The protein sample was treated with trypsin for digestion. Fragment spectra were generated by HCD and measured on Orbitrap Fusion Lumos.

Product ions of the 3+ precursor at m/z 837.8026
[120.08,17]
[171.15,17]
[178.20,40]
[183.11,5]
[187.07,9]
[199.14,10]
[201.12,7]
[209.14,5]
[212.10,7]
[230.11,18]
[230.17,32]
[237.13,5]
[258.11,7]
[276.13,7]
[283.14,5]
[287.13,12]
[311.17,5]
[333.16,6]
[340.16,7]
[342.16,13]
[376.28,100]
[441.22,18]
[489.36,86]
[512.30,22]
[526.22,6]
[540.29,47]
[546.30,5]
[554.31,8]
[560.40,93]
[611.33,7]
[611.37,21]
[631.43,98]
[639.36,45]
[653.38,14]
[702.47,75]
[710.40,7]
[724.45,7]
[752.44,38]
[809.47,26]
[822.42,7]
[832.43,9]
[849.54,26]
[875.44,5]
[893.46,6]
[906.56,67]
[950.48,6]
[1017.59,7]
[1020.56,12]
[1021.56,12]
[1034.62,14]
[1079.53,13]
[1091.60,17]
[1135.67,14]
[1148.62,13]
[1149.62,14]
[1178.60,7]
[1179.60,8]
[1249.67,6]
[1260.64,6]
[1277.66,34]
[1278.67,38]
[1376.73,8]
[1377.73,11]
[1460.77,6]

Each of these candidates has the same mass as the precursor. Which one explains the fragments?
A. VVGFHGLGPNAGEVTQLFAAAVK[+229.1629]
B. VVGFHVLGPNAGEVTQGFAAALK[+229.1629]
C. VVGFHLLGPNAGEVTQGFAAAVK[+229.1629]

VVGFHVLGPNAGEVTQGFAAALK[+229.1629], listed as B.

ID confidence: 0.99
Marked peaks:
- y1, 376.28
- y4, 631.43
- y3, 560.40
- y2, 489.36
- y5, 702.47
- y7, 906.56
- b5, 540.29
- b6, 639.36
- b7, 752.44
- b13 iso1, 1278.67
- b13, 1277.66
- intact tag, 230.17
- b8, 809.47
- y6, 849.54
- a5, 512.30
- a6, 611.37
- int(VGFH), 441.22
- int(TQ), 230.11
- Imm-F, 120.08
- a2, 171.15
- b11, 1091.60
- y8, 1034.62
- b12 iso1, 1149.62
- y9, 1135.67
- b12, 1148.62
- int(GFH), 342.16
- int(TQG), 287.13
- b10 iso1, 1021.56
- b10, 1020.56
- b14 iso1, 1377.73
- b2, 199.14
- int(GE), 187.07
- b14, 1376.73
- y8-NH3, 1017.59
- int(GFA), 276.13
- int(GPNA), 340.16
- int(VT), 201.12
- int(PN), 212.10
- a7, 724.45
- int(AGE), 258.11
- int(QGF), 333.16
- a13, 1249.67
- b13-NH3, 1260.64
- b11²⁺, 546.30
- int(HV), 237.13
- int(PNA), 283.14
- int(VT-H2O), 183.11
- int(HV-CO), 209.14